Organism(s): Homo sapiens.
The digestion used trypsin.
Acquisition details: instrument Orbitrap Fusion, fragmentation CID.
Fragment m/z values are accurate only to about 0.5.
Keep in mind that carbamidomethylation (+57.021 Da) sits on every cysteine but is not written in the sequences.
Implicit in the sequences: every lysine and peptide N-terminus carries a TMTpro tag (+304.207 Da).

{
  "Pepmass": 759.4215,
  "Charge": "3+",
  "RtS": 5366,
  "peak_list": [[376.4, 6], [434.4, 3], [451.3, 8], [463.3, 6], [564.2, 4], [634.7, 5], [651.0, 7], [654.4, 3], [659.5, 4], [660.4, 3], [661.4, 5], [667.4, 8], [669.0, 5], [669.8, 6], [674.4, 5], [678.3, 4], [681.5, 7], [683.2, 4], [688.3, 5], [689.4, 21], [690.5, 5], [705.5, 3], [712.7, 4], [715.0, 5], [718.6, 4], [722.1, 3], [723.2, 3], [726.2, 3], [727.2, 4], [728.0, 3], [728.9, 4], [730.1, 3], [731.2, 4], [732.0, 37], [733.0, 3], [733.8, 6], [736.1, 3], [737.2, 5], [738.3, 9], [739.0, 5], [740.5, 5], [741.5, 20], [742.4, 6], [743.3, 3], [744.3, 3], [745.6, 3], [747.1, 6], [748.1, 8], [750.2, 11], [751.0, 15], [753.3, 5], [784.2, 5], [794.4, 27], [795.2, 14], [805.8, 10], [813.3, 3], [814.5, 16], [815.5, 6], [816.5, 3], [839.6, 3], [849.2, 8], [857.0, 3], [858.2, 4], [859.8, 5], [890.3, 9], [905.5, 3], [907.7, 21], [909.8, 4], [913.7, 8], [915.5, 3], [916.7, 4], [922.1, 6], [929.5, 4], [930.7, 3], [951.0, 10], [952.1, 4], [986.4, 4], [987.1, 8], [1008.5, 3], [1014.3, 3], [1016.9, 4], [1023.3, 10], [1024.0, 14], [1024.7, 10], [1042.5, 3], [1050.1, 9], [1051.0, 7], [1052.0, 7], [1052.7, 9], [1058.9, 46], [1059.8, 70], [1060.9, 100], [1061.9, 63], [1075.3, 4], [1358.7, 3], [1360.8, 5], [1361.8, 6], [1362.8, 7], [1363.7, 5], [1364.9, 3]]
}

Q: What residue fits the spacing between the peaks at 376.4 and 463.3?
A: Difference 86.9, in line with serine (S) (residue mass 87.0).

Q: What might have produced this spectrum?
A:
- ASPEPEKDFSEK: confident

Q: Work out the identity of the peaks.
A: 376.4 = b_1 | 451.3 = y_1 | 463.3 = b_2 | 667.4 = y_3 | 689.4 = b_4 | 690.5 = b_4 iso1 | 732.0 = b_8++ | 794.4 = y_8++ | 805.8 = b_9++ | 814.5 = y_4 | 815.5 = y_4 iso1 | 907.7 = y_10++ | 913.7 = b_11++ | 915.5 = b_6 | 929.5 = y_5 | 951.0 = y_11++ | 1361.8 = y_6

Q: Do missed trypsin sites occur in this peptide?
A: Missed sites: 1, after K7.

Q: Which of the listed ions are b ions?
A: b1, b2, b4, b6, b8, b9 and b11.

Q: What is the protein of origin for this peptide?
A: MYND-type zinc finger-containing chromatin reader ZMYND8 (ZMYND8, Q9ULU4), residues 667 to 678.

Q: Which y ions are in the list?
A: y1, y3, y4, y5, y6, y8, y10 and y11.